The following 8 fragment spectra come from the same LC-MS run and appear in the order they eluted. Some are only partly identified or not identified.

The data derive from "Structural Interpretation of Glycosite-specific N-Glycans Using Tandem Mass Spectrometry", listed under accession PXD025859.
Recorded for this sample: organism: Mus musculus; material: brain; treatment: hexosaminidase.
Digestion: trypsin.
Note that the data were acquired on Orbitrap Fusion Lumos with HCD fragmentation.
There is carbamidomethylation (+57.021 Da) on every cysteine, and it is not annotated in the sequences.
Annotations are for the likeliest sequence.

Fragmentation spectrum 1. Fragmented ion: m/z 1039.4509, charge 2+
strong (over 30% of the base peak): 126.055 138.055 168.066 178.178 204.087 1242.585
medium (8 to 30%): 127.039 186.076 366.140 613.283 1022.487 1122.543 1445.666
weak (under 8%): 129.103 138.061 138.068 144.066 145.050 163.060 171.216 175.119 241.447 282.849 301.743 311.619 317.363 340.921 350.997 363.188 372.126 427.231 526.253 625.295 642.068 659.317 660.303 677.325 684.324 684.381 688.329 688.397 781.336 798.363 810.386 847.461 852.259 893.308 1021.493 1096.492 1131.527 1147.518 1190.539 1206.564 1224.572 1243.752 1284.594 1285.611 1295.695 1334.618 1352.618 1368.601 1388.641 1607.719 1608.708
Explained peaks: y3 (363.188); y4 (526.253); y5 (613.283); y6 (684.324); y7 (798.363); b5 (427.231); b7 (677.325); y1-18 (129.103); y7-17 (781.336); b7-18 (659.317); b7-17 (660.303); HexNAc fragment oxonium (138.055); HexNAc fragment oxonium (144.066); HexNAc-2H2O oxonium (168.066); HexNAc-H2O oxonium (186.076); HexNAc oxonium (204.087); HexHexNAc oxonium (366.140); Y1 (1242.585); Y1+Fuc (1388.641); Y2 (1445.666); Y3 (1607.719)
Sequence: AGIN[Glycan:HexNAc2Hex3Fuc1]ASYSEK
Confidence: 90%

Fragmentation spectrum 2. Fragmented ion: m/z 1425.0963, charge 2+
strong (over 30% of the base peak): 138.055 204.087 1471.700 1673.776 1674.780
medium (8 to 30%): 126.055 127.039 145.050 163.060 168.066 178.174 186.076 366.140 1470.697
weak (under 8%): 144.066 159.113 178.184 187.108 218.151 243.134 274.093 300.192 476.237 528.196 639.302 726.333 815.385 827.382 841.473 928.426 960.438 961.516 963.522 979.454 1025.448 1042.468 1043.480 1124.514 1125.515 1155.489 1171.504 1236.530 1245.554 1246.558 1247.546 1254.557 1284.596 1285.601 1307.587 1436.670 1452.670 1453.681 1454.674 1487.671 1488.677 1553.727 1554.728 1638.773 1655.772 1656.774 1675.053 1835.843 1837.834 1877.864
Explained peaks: y2 (218.151); y4 (476.237); y5 (639.302); y6 (726.333); y7 (827.382); y8 (928.426); y9 (1042.468); y10 (1171.504); y11 (1284.596); b2 (187.108); b3 (300.192); b10 (1124.514); y9-17 (1025.448); b8-17 (815.385); b11-17 (1236.530); a2 (159.113); HexNAc fragment oxonium (138.055); HexNAc fragment oxonium (144.066); HexNAc-2H2O oxonium (168.066); HexNAc-H2O oxonium (186.076); HexNAc oxonium (204.087); HexHexNAc oxonium (366.140); Hex2HexNAc oxonium (528.196); Y0 (1470.697); Y1 (1673.776); internal LE (243.134); b10 iso1 (1125.515); y11 iso1 (1285.601); Y0 iso1 (1471.700); Y1 iso1 (1674.780)
Sequence: SVLEN[Glycan:HexNAc2Hex6]TTSYEEAK
Confidence: 90%

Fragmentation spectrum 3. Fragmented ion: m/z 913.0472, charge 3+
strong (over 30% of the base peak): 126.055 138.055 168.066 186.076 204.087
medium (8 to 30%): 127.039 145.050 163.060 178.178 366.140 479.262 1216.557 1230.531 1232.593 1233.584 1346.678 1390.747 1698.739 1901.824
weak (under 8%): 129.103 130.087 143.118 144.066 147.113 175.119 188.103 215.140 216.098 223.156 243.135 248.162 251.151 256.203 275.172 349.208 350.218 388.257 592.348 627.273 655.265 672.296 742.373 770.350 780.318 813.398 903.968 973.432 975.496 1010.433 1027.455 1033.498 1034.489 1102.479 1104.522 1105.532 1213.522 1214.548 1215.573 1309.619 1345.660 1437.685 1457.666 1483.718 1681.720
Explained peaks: y1 (147.113); y2 (248.162); y3 (349.208); y6 (770.350); y8 (1027.455); b2 (216.098); b6 (672.296); y1-18 (129.103); y1-17 (130.087); y8-17 (1010.433); b6-17 (655.265); a2 (188.103); HexNAc fragment oxonium (138.055); HexNAc fragment oxonium (144.066); HexNAc-2H2O oxonium (168.066); HexNAc-H2O oxonium (186.076); HexNAc oxonium (204.087); HexHexNAc oxonium (366.140); Y0 (1698.739); Y1 (1901.824)
Sequence: NTNDNIQECFNTTK with an N-glycan of about 1038 Da, composition not settled
Confidence: 90%

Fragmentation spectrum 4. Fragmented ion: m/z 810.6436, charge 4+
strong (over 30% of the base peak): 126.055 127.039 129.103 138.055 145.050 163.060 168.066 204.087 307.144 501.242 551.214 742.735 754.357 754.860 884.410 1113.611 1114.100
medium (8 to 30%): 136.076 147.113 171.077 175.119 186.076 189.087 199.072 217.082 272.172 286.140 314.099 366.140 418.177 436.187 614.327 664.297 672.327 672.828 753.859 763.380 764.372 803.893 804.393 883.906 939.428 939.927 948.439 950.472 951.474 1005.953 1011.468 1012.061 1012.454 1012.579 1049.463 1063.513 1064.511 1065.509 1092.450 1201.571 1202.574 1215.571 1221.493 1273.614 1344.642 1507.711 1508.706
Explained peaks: none made
Sequence: no confident match

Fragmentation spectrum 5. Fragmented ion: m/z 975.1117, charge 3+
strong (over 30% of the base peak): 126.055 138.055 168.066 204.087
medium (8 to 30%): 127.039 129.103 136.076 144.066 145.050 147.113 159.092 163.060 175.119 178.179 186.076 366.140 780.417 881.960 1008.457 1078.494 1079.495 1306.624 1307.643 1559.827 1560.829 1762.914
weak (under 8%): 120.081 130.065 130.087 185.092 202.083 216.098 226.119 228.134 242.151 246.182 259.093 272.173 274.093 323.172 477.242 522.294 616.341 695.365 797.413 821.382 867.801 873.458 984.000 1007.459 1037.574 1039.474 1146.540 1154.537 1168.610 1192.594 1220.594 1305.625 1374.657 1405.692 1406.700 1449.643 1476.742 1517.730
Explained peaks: y1 (147.113); y2 (246.182); y4 (522.294); y9 (1037.574); y12^2 (695.365); y1-18 (129.103); y1-17 (130.087); HexNAc fragment oxonium (138.055); HexNAc fragment oxonium (144.066); HexNAc-2H2O oxonium (168.066); HexNAc-H2O oxonium (186.076); HexNAc oxonium (204.087); HexHexNAc oxonium (366.140); Y0^2 (780.417); Y1^2 (881.960); Y0 (1559.827); Y1 (1762.914); internal TN (216.098); immonium F (120.081); Y0 iso1 (1560.829)
Sequence: LGHTNASIMLFEVK plus an N-glycan near 1362 Da; its composition is open, taking the precursor as the M+1 isotope peak
Confidence: 90%

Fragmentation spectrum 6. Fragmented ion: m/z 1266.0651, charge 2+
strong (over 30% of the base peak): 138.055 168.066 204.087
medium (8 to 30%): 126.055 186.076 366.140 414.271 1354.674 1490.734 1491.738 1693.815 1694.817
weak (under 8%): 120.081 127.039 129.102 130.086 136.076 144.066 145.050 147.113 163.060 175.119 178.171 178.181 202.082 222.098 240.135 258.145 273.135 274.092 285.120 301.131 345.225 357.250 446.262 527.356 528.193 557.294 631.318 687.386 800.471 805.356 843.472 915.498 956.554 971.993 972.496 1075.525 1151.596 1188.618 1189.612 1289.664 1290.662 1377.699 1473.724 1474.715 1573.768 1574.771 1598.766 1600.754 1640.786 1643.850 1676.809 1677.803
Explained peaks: y1 (147.113); y3 (357.250); y4 (414.271); y5 (527.356); y6 (687.386); y7 (800.471); y8 (915.498); y9 (1075.525); y10 (1188.618); y11 (1289.664); b2 (202.082); y1-18 (129.102); y1-17 (130.086); b3-18 (285.120); HexNAc fragment oxonium (138.055); HexNAc fragment oxonium (144.066); HexNAc-2H2O oxonium (168.066); HexNAc-H2O oxonium (186.076); HexNAc oxonium (204.087); HexHexNAc oxonium (366.140); Hex2HexNAc oxonium (528.193); Y0 (1490.734); Y1 (1693.815); y10 iso1 (1189.612); y11 iso1 (1290.662); Y0 iso1 (1491.738)
Sequence: NSTLCDLCIGPLK plus an N-glycan near 1038 Da; its composition is open, taking the precursor as the M+2 isotope peak
Confidence: 90%

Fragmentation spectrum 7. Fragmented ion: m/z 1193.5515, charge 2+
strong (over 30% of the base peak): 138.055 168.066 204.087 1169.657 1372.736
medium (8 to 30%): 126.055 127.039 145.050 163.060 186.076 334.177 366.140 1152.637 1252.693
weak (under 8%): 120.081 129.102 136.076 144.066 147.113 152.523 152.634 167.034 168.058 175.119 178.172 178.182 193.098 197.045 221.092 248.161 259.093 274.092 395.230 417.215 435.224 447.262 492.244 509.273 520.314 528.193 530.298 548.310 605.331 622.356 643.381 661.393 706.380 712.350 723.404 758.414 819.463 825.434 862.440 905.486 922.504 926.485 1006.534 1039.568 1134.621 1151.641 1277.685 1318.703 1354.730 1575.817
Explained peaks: y1 (147.113); y2 (248.161); y3 (395.230); y4 (509.273); y5 (622.356); y6 (723.404); b2 (221.092); b3 (334.177); b4 (447.262); b5 (548.310); b6 (661.393); b8 (922.504); y1-18 (129.102); y4-17 (492.244); y5-17 (605.331); y6-17 (706.380); y7-17 (819.463); b5-18 (530.298); b6-18 (643.381); b7-17 (758.414); b8-17 (905.486); b9-17 (1006.534); a2 (193.098); a5 (520.314); HexNAc fragment oxonium (138.055); HexNAc fragment oxonium (144.066); HexNAc-2H2O oxonium (168.066); HexNAc-H2O oxonium (186.076); HexNAc oxonium (204.087); HexHexNAc oxonium (366.140); Hex2HexNAc oxonium (528.193); Y0 (1169.657); Y1 (1372.736); Y2 (1575.817); immonium F (120.081); immonium Y (136.076)
Sequence: GYLLTLNFTK plus an N-glycan near 1216 Da; its composition is open
Confidence: 90%

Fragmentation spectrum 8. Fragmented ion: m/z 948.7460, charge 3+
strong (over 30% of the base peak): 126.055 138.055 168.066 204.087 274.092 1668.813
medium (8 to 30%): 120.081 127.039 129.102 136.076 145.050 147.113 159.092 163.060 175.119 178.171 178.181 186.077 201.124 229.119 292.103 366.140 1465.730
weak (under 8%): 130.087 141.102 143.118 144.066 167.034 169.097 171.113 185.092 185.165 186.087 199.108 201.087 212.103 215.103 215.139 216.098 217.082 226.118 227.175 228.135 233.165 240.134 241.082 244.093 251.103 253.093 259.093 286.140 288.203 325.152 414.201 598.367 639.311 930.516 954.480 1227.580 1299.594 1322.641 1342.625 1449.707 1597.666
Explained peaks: none made
Sequence: no confident match